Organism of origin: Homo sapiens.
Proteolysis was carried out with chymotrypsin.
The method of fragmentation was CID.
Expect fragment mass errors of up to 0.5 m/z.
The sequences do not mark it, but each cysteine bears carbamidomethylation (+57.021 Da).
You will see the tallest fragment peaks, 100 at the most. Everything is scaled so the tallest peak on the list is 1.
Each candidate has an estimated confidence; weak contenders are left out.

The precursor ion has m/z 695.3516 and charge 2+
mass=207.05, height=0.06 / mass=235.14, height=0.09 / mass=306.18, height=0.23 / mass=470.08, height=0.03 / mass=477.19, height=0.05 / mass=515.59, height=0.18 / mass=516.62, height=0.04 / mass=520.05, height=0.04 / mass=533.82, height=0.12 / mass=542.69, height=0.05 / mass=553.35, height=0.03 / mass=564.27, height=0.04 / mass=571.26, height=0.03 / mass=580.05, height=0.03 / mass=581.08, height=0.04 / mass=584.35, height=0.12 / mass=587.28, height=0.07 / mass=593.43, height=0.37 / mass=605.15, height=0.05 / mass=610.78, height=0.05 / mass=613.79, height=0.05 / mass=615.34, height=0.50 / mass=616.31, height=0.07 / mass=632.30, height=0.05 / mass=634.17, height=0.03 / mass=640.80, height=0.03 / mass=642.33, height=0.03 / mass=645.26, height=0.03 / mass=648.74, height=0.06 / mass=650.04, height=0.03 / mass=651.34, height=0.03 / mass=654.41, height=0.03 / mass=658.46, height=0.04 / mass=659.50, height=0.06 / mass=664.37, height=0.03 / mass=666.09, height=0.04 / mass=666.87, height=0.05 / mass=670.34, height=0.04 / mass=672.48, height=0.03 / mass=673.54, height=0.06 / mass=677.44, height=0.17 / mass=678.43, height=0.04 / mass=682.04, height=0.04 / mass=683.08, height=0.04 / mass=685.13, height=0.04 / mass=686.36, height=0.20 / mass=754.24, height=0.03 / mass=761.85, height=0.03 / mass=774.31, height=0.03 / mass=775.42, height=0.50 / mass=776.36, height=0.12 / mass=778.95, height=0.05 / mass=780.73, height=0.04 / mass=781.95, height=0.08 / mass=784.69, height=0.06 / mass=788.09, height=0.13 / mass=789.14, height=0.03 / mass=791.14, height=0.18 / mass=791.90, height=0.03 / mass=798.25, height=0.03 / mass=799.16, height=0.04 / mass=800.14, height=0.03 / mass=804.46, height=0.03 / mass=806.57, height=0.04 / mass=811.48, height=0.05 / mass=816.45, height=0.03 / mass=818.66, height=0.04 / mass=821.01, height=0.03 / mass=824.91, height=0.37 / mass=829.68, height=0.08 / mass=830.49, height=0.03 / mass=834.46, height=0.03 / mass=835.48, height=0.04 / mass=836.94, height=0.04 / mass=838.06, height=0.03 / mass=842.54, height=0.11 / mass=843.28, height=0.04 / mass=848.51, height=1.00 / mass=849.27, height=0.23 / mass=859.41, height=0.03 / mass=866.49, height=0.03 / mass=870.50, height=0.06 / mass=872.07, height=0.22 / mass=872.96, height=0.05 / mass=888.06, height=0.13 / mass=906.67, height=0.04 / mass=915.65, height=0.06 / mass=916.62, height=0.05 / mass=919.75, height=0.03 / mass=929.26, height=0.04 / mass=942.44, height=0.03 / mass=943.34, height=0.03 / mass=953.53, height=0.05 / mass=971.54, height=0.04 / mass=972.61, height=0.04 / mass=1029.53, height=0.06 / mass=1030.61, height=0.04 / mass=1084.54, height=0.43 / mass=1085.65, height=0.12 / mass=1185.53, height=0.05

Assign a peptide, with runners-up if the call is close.
CRAAGVPSATITW
Confidence: very high

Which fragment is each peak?
* 306.18 = y2
* 593.43 = b12^2
* 615.34 = b6
* 616.31 = b6 isotope
* 686.36 = prec-H2O^2
* 775.42 = y7
* 776.36 = y7 isotope
* 842.54 = a9
* 870.50 = b9
* 953.53 = b10-H2O
* 971.54 = b10
* 1084.54 = b11
* 1085.65 = b11 isotope
* 1185.53 = b12